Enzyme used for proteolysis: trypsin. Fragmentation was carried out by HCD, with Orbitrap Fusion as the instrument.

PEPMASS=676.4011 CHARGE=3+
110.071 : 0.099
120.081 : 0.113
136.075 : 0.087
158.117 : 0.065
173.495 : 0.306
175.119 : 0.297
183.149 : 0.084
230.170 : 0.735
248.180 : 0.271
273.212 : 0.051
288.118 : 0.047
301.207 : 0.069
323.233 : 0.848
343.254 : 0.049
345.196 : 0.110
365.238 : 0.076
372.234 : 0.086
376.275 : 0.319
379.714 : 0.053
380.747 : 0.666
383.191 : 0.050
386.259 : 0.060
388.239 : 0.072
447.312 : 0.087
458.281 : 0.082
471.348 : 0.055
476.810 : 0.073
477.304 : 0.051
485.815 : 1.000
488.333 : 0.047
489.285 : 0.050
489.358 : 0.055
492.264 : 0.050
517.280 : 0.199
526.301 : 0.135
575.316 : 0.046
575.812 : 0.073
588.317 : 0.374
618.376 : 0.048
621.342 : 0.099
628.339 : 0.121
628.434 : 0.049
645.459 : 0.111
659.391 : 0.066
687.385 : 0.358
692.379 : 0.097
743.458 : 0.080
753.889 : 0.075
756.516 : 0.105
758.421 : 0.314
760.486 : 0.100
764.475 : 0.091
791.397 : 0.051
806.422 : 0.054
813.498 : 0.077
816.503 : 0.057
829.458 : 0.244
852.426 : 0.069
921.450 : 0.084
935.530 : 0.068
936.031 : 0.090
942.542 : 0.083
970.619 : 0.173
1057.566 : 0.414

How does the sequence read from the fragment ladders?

Precursor m/z 676.4011 at 3+ works out to 2026.181 Da neutral mass.

Start at 19.018 (water plus a proton) and follow the y series from the C-terminus:
y1 175.119: +156.101 = R
y3 645.459: +470.340 = a gap, perhaps K(+229.16) + L/I
y4 760.486: +115.027 = D
y6 970.619: +210.133 = a gap, perhaps L/I + P
Spacing between the final y ion and MH+: 1056.57 = unidentified residues

b-ion ladder, read starting at the N-terminus, from a single proton (1.007):
b1 301.207: +300.200 = A with the terminal +229.16
b2 388.239: +87.032 = S
b3 517.280: +129.041 = E
b4 588.317: +71.037 = A
b5 687.385: +99.068 = V
b6 758.421: +71.036 = A
b7 829.458: +71.037 = A
b8 942.542: +113.084 = L/I
b9 1057.566: +115.024 = D

Result: [TMT6plex]-ASEAVAALD<gap 210.133>D<gap 470.340>R, incomplete where a mass is shown. L stands for leucine or isoleucine, which have the same mass.

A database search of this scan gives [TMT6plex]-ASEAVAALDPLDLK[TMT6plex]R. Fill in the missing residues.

210.133: PL, 210.137 by calculation
470.340: LK[TMT6plex], 470.342 by calculation
Calculated mass 2026.183 Da; observed 2026.181 Da.

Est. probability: 0.99
Peak assignments: [(175.119, "y1"), (230.170, "whole tag"), (273.212, "a1"), (288.118, "int(SEA)"), (301.207, "b1"), (323.233, "y3^2"), (372.234, "y4-17^2"), (380.747, "y4^2"), (388.239, "b2"), (471.348, "int(LK[TMT6plex])"), (476.810, "y6-18^2"), (477.304, "y6-17^2"), (485.815, "y6^2"), (489.285, "a3"), (517.280, "b3"), (588.317, "b4"), (628.434, "y3-17"), (645.459, "y3"), (659.391, "a5"), (687.385, "b5"), (743.458, "y4-17"), (758.421, "b6"), (760.486, "y4"), (829.458, "b7"), (942.542, "b8"), (970.619, "y6"), (1057.566, "b9")]